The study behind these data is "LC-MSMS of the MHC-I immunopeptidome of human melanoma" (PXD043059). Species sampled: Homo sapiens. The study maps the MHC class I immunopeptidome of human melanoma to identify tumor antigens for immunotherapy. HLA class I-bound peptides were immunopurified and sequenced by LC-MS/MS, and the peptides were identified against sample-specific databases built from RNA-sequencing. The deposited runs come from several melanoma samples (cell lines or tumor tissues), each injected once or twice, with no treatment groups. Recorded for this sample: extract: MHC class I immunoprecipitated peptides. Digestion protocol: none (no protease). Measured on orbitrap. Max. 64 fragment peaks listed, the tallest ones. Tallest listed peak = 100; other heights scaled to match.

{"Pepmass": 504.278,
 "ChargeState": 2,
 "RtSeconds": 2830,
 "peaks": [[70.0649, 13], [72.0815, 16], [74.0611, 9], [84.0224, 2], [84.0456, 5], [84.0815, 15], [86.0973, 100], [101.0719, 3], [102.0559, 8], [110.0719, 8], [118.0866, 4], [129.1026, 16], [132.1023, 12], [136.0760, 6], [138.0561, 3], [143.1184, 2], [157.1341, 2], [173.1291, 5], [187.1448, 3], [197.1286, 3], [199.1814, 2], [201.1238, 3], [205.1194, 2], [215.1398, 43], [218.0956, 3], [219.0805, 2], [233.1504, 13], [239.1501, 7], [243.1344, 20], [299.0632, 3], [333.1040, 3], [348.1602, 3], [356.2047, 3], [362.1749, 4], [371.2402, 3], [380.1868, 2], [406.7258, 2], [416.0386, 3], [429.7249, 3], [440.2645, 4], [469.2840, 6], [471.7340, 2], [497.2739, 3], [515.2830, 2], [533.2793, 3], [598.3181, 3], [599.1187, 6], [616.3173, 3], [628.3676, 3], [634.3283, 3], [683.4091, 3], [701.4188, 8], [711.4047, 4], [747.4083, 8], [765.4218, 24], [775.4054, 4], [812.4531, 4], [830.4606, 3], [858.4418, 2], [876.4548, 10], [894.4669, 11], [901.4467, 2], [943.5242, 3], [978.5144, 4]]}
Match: LEGKSIM(ox)TI, probability 0.99
Bonds covered: 6 of 8
Organism: Homo sapiens
Fragment assignments: 74.0611 -> immonium T | 84.0456 -> immonium E-H2O | 84.0815 -> immonium K-NH3 | 86.0973 -> immonium L/I | 102.0559 -> immonium E | 132.1023 -> y1 | 173.1291 -> internal SI-CO | 201.1238 -> internal SI | 215.1398 -> a2 | 233.1504 -> y2 | 243.1344 -> b2 | 348.1602 -> internal SIM(ox) | 362.1749 -> y3-H2O | 380.1868 -> y3 | 429.7249 -> b8-H2O²⁺ | 497.2739 -> b5-H2O | 515.2830 -> b5 | 628.3676 -> b6 | 701.4188 -> y7-CH4SO | 711.4047 -> b7-CH4SO | 747.4083 -> y7-H2O | 765.4218 -> y7 | 775.4054 -> b7 | 812.4531 -> b8-CH4SO | 830.4606 -> y8-CH4SO | 858.4418 -> b8-H2O | 876.4548 -> b8 | 894.4669 -> y8